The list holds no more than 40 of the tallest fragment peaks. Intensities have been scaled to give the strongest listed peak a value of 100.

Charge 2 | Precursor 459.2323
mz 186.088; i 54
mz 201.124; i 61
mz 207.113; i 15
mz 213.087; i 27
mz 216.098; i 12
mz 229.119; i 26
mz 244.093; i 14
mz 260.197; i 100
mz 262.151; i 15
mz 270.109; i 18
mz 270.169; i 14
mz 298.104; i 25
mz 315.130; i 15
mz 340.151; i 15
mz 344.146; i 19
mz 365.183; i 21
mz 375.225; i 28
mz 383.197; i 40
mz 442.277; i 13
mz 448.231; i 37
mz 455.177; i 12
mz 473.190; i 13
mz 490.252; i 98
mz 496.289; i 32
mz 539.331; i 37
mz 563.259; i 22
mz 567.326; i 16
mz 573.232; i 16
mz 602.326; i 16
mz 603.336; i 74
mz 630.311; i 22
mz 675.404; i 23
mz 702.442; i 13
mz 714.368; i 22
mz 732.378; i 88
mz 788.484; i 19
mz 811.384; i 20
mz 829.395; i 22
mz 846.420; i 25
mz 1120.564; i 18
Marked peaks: 260.197 = y(2), 375.225 = y(3), 490.252 = y(4), 603.336 = y(5), 732.378 = y(6), 846.420 = y(7), 186.088 = b(2), 315.130 = b(3), 714.368 = y(6)-H2O, 829.395 = y(7)-NH3, 298.104 = b(3)-NH3, 201.124 = internal-LD-CO, 216.098 = internal-NE-CO, 229.119 = internal-LD, 244.093 = internal-NE, 344.146 = internal-LDD, 473.190 = internal-ELDD
What it could be:
- ANELDDLK 0.99
Elemental formula: C38H64N10O16; Share of listed intensity explained: 59%; Backbone bonds with an ion: 6 of 7; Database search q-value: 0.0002; Measured neutral mass: 916.450 Da

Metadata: Source species: Saccharomyces cerevisiae. Protease for the digest: trypsin. Spectra from Orbitrap Fusion Lumos. Processing: isotope clusters collapsed and converted to charge 1; other peaks left as measured.